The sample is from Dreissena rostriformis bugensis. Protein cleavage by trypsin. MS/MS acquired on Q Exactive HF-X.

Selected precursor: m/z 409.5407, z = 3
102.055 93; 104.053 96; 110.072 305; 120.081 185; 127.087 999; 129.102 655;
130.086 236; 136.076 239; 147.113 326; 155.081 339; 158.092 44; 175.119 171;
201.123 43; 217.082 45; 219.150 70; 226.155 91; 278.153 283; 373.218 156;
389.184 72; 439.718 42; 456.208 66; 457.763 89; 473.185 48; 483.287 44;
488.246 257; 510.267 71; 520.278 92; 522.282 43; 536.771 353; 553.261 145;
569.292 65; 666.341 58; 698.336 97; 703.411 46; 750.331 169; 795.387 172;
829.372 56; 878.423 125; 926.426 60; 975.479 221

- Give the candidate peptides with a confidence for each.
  {"GPPPKDDMELK": "99%"}

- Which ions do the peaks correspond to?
  y1 (147.113); y4 (520.278); y6 (750.331); y7 (878.423); y7^2 (439.718); y8 (975.479); y8^2 (488.246); y9^2 (536.771); b2 (155.081); y1-H2O (129.102); y1-NH3 (130.086); a2 (127.087); internal-PK (226.155); internal-PKDD (456.208); internal-PPKDD (553.261); imm(E) (102.055); imm(M) (104.053)

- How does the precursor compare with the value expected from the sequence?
  Referenced to the computed m/z of 409.5410, the error is -0.8 ppm.

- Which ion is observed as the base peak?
  m/z 127.087: a2, the first 2 residues (GP), charge 1+, minus CO.